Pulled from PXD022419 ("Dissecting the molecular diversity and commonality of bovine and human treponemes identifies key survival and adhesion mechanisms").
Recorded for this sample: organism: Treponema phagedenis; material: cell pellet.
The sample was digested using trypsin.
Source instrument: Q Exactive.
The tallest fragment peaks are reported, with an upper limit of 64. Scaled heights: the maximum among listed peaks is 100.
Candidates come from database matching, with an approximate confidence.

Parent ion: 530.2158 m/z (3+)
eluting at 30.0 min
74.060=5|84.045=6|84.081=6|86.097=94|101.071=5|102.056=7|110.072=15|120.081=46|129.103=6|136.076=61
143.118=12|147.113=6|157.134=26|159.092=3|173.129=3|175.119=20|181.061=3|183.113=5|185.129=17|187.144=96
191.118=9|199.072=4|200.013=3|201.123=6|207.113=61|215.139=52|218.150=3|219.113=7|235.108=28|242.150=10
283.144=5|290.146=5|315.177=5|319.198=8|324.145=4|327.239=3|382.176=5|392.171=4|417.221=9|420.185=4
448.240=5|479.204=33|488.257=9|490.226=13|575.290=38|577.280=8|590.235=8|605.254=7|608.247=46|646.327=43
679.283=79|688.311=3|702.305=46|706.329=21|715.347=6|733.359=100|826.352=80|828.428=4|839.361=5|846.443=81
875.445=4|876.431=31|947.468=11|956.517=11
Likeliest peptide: EDAM[Oxidation]TWHPDAEDR (prob. 90%)
Chemical formula: C65H93N19O26S
Error: -0.3 ppm
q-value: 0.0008
From protein: 1-acyl-sn-glycerol-3-phosphate acyltransferase (FUT82_00990, A0A0B7GYV1)
Explained peaks: 175.119 (y1), 290.146 (y2), 490.226 (y4), 605.254 (y5), 702.305 (y6), 839.361 (y7), 420.185 (y7++), 102.056 (a1), 74.060 (imm. T), 84.045 (imm. E-H2O), 110.072 (imm. H), 159.092 (imm. W)
Apparently also in the isolation window: TLLSASAGNAR [z=2] - 215.139 (b2), 417.221 (y4), 488.257 (y5), 575.290 (y6), 646.327 (y7), 733.359 (y8), 846.443 (y9)